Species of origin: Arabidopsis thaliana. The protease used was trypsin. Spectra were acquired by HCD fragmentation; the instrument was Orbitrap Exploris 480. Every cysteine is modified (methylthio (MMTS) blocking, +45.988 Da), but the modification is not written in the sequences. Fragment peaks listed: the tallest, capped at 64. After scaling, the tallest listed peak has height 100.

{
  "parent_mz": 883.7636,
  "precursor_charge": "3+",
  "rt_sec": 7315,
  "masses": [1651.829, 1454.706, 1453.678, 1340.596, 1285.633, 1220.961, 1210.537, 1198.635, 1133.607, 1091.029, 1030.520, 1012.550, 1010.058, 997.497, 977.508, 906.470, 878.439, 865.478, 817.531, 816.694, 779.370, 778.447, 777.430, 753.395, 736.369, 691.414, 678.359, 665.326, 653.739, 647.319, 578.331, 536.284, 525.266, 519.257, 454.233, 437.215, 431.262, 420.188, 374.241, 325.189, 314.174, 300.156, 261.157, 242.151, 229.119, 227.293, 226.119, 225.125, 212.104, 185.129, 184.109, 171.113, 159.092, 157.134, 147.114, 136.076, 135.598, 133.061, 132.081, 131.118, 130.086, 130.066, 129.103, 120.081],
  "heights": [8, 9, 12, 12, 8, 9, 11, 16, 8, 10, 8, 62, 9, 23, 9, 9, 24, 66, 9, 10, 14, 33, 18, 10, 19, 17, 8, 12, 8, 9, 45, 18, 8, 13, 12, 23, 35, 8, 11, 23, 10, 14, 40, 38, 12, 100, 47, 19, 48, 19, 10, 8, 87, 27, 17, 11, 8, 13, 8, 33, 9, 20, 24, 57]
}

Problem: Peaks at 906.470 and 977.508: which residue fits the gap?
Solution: A difference of 71.038 is observed; it matches alanine (A), residue mass 71.037.

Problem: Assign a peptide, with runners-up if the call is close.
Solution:
#1 IQPNPQVEATGDSNWFSSIFGLNK - probable

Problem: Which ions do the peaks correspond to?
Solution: 120.081 -> imm F, 129.103 -> y1-H2O, 130.086 -> y1-NH3, 147.114 -> y1, 159.092 -> imm W, 171.113 -> int GL, 184.109 -> int PN-CO, 212.104 -> int PN, 225.125 -> b2-NH3, 226.119 -> int QP, 229.119 -> int VE, 242.151 -> b2, 261.157 -> y2, 300.156 -> int VEA, 325.189 -> int PQV, 374.241 -> y3, 431.262 -> y4, 437.215 -> int QPNP, 454.233 -> int PQVE, 525.266 -> int PQVEA, 536.284 -> int PNPQV, 578.331 -> y5, 665.326 -> int PNPQVE, 678.359 -> b6, 691.414 -> y6, 777.430 -> b7, 778.447 -> y7, 865.478 -> y8, 906.470 -> b8, 977.508 -> b9, 1012.550 -> y9, 1198.635 -> y10

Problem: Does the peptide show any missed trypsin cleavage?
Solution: None present.

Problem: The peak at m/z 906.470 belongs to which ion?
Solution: The peak at m/z 906.470 is assigned to b8, which represents the first 8 residues (IQPNPQVE), charge 1+.

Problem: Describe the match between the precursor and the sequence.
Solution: theoretical_mz=883.7696; error=-6.8 ppm.

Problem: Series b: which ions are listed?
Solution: b2, b6, b7, b8 and b9.